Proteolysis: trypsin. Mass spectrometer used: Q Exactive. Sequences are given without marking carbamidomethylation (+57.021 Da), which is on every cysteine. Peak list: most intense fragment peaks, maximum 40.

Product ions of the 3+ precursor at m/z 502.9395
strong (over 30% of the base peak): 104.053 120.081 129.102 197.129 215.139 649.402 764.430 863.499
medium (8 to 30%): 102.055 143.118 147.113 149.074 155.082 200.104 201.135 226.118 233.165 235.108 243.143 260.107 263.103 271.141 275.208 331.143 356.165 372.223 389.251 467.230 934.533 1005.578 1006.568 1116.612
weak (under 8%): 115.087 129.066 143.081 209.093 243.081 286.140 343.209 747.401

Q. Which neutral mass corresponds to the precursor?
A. 1505.797 Da, from (m/z − 1.00728) × 3.

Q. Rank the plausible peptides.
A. {"ELMQAAVDFLNKK": "99%"}

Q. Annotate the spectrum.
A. 102.055 -> a1+, 104.053 -> M immonium, 115.087 -> internal-AA-CO, 120.081 -> F immonium, 129.102 -> y1-H2O+, 143.081 -> internal-AA, 147.113 -> y1+, 200.104 -> internal-QA, 215.139 -> a2+, 235.108 -> internal-DF-CO, 243.143 -> internal-NK, 260.107 -> internal-MQ, 263.103 -> internal-DF, 271.141 -> internal-QAA, 275.208 -> y2+, 286.140 -> internal-AVD, 331.143 -> internal-MQA, 356.165 -> b3-H2O+, 372.223 -> y3-NH3+, 389.251 -> y3+, 649.402 -> y5+, 747.401 -> y6-NH3+, 764.430 -> y6+, 863.499 -> y7+, 934.533 -> y8+, 1005.578 -> y9+, 1116.612 -> y10-NH3+

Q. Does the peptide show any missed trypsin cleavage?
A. Uncut after K12; total 1.

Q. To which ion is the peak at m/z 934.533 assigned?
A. You are looking at y8+ at m/z 934.533, which corresponds to the last 8 residues (AVDFLNKK), charge 1+.

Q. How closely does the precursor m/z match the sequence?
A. Calculated m/z: 502.9377; error: +3.6 ppm.